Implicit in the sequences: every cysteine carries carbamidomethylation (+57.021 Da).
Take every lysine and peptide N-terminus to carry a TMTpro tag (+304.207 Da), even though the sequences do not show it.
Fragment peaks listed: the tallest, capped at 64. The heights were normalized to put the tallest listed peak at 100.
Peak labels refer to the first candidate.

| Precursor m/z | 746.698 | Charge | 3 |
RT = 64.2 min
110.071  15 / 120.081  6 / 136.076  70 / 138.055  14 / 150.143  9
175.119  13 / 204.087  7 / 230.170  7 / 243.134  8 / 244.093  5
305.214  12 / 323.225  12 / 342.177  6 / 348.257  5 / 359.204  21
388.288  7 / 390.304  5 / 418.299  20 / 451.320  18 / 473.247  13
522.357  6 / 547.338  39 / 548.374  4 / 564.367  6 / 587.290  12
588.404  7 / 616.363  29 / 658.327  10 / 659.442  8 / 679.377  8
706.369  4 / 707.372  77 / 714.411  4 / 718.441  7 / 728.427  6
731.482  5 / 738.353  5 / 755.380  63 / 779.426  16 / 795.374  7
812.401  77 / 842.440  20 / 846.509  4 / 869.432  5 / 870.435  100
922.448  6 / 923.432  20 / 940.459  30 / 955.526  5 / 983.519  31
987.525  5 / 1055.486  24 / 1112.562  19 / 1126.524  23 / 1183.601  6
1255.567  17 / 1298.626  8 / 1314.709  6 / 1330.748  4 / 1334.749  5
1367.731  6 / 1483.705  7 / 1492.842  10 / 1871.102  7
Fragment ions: 870.435 = b4, 707.372 = b3, 812.401 = y8, 136.076 = Imm-Y, 755.380 = y7, 547.338 = b2, 983.519 = b5, 940.459 = y9, 1055.486 = y10, 1126.524 = y11, 359.204 = y3, 923.432 = y9-NH3, 842.440 = a4, 418.299 = b1, 1112.562 = b6, 1255.567 = y12, 175.119 = y1, 473.247 = y4, 587.290 = y5, 305.214 = tag ion, 658.327 = y6, 679.377 = a3, 1298.626 = b8, 243.134 = int. LE, 795.374 = y8-NH3, 1483.705 = b10, 342.177 = y3-NH3, 922.448 = y9-H2O, 1183.601 = b7, 390.304 = a1, 955.526 = a5, 244.093 = int. DQ, 738.353 = y7-NH3
Peptide: IECYLEADQGPANNPSR - 99%
Elemental formula: C88[13C]7H149N25[15N]2O33S
Intensity explained: 76%
Bonds covered: 15 of 16
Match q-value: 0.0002
From protein: Centrosomal protein of 41 kDa (Cep41, Q4KM37)
Position in protein: 276-292
Protein's organism: Rattus norvegicus
Order not shown by the fragments: P15-S16

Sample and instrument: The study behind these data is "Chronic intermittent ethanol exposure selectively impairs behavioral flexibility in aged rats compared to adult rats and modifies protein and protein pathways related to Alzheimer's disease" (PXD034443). The sample originates from Rattus norvegicus. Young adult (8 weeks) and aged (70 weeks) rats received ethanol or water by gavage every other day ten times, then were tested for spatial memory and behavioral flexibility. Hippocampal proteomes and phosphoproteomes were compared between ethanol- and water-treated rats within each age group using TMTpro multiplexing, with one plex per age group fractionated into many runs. Sample conditions: material: hippocampus; time: aged (70 weeks old at start); tmt mix: ethanol gavage and water gavage rats; fraction: 17. Digest: trypsin. Instrument: Q Exactive HF.